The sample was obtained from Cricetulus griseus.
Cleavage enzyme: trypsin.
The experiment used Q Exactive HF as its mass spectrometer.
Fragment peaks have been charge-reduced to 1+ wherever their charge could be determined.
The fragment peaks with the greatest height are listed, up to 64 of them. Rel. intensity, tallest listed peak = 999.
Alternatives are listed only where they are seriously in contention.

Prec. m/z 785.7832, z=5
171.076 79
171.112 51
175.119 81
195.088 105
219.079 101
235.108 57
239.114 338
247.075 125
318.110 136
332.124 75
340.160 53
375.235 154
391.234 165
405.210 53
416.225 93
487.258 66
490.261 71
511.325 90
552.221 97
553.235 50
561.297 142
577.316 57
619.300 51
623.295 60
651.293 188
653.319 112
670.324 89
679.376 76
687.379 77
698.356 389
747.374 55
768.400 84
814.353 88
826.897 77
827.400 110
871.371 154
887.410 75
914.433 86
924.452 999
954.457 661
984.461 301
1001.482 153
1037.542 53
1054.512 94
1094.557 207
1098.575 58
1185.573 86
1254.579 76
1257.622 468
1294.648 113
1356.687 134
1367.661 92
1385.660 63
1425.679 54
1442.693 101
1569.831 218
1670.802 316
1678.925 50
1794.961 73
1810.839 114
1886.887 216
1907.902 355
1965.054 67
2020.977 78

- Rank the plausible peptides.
  THTDSKPYGPTSIGLDFSLPGMEHVYGIPEHADSLR
Confidence: 0.99

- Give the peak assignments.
  internal IG: 171.112
y(1)+: 175.119
internal FS: 235.108
b(2)+: 239.114
internal GME: 318.110
b(3)+: 340.160
y(3)+: 375.235
y(4)+: 490.261
internal PGMEH: 552.221
y(5)+: 561.297
internal PGMEHV: 651.293
y(6)+: 698.356
y(13)++: 747.374
b(16)-H2O++: 826.897
y(7)+: 827.400
y(8)+: 924.452
y(17)++: 954.457
y(9)+: 1037.542
y(19)++: 1054.512
y(10)+: 1094.557
b(12)-H2O+: 1254.579
y(11)+: 1257.622
y(12)+: 1356.687
b(13)-H2O+: 1367.661
b(13)+: 1385.660
b(14)+: 1442.693
b(16)+: 1670.802
y(16)+: 1810.839
b(18)-H2O+: 1886.887
y(17)+: 1907.902
y(18)+: 2020.977

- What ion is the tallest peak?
  At m/z 924.452: y(8)+, corresponding to the last 8 residues (PEHADSLR), charge 1+.

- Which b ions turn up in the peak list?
  b2, b3, b13, b14 and b16.

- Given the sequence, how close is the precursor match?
  Since the calculated m/z is 785.7830, the error works out to +0.2 ppm.